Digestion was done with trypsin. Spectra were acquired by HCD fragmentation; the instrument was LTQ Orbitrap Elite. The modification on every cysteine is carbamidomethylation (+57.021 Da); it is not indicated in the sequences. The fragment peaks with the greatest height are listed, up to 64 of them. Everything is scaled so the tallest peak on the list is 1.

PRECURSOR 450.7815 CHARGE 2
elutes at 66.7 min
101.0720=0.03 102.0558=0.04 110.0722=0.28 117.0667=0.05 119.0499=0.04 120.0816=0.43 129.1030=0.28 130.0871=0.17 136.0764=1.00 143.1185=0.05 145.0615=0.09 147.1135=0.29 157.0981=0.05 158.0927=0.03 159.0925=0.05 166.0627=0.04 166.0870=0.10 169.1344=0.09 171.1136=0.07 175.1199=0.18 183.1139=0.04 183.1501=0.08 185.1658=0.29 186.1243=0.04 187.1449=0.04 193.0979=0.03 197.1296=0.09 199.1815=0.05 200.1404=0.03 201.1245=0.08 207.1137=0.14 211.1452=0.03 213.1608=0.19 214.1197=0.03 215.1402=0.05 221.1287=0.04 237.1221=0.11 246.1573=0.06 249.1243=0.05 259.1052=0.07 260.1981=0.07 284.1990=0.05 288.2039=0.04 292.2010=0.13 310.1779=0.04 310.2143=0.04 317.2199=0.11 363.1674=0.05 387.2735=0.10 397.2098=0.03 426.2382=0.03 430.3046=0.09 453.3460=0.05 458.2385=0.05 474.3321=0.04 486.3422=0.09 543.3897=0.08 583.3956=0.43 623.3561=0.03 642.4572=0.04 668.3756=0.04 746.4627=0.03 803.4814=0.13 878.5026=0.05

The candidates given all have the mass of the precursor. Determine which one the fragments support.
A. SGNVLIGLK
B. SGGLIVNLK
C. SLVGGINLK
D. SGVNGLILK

The answer is A. b and y ions matched to peaks: 8 for A, 3 for B, 3 for C and 4 for D.

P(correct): 0.99
Interpreted peaks: 117.0667 = a(2), 129.1030 = y(1)-H2O, 130.0871 = y(1)-NH3, 145.0615 = b(2), 147.1135 = y(1), 259.1052 = b(3), 260.1981 = y(2), 317.2199 = y(3), 430.3046 = y(4), 543.3897 = y(5), 623.3561 = b(7)-H2O, 642.4572 = y(6)